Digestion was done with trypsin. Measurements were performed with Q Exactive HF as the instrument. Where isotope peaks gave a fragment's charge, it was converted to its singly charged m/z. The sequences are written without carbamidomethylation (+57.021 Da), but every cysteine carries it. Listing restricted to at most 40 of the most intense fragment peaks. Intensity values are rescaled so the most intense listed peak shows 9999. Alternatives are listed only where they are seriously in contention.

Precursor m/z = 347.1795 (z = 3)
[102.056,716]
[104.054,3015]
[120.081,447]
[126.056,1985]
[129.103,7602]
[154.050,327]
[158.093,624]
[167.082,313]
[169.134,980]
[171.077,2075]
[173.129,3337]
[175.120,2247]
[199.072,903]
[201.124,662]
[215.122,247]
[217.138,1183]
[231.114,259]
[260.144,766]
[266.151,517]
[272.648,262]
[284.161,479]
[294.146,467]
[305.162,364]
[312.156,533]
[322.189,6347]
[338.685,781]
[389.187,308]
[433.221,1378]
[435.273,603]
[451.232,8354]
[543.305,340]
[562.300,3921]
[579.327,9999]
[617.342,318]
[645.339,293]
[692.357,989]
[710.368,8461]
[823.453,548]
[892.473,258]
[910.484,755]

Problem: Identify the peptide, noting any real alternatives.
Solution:
1) ESIMKEFR [99%]

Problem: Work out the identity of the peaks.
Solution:
* 175.120 = y1
* 322.189 = y2
* 451.232 = y3
* 579.327 = y4
* 710.368 = y5
* 823.453 = y6
* 910.484 = y7
* 158.093 = y1-NH3
* 305.162 = y2-NH3
* 433.221 = y3-H2O
* 562.300 = y4-NH3
* 692.357 = y5-H2O
* 892.473 = y7-H2O
* 199.072 = b2-H2O
* 312.156 = b3-H2O
* 102.056 = a1
* 173.129 = internal SI-CO
* 201.124 = internal SI
* 260.144 = internal MK
* 389.187 = internal MKE
* 104.054 = M immonium
* 120.081 = F immonium

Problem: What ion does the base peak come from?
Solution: m/z 579.327 is y4: the last 4 residues (KEFR), charge 1+.

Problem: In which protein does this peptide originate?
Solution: Eukaryotic initiation factor 4A-III (Eif4a3, Q91VC3), residues 317 to 324 (shared; other genes: 2).

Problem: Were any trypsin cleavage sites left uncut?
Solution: Yes; the enzyme missed 1, after K5.